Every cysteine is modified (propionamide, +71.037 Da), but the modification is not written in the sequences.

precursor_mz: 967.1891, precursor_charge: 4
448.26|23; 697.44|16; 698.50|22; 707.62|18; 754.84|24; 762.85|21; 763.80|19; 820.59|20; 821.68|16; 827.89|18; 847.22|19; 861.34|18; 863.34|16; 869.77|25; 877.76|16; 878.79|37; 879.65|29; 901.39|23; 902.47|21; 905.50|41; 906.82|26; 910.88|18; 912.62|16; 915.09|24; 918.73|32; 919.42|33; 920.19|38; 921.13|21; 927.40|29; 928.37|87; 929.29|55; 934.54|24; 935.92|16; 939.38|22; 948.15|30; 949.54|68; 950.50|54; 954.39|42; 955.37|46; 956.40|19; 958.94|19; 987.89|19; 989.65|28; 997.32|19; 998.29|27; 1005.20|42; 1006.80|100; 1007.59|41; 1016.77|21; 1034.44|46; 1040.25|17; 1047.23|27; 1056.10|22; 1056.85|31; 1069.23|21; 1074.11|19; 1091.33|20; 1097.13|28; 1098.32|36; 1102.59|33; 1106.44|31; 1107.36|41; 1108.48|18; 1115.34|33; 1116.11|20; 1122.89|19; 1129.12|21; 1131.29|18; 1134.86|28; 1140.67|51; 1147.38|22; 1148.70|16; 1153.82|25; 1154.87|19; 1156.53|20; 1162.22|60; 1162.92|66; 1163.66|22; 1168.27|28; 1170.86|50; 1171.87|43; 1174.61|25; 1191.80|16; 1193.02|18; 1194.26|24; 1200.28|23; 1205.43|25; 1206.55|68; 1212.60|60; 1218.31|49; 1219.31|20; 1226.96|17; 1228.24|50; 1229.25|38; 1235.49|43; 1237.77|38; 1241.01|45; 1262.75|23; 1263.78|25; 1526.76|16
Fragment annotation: 448.26 (y4), 905.50 (y8), 1034.44 (y9 +E), 1148.70 (y10 +N), 1262.75 (y11 +N), 697.44 (y12^2 +M), 762.85 (y13^2 +M), 1006.80 (y18^2), 1056.10 (y19^2 +V), 1106.44 (y20^2 +T), 1170.86 (y21^2 +Q), 1226.96 (y22^2 +I), 1526.76 (b13), 827.89 (b14^2 +Q), 1115.34 (b20^2)
Sequence: DVSENTEYDKMTIQTVTADSIMMNNEDNDITLSK
Conf.: 99%
Modifications: none
Elemental formula: C158H257N41O65S3
Theoretical neutral mass: 3864.7227 Da
Error: +1.2 ppm
Intensity explained: 16%
Measured neutral mass: 3864.727 Da

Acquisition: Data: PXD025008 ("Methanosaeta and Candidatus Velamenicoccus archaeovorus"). Sample details: run type: fraction series; organism: Methanosaeta and Candidatus Velamenicoccus archaeovorus (enrichment culture); material: cells; medium: methanogenic medium with limonene as carbon source; fraction: gel slice 02. The proteins had been digested by trypsin. The measurements used LTQ Orbitrap Velos as the mass spectrometer and CID for fragmentation. Fragments were measured at unit resolution, so match them within 0.5 m/z.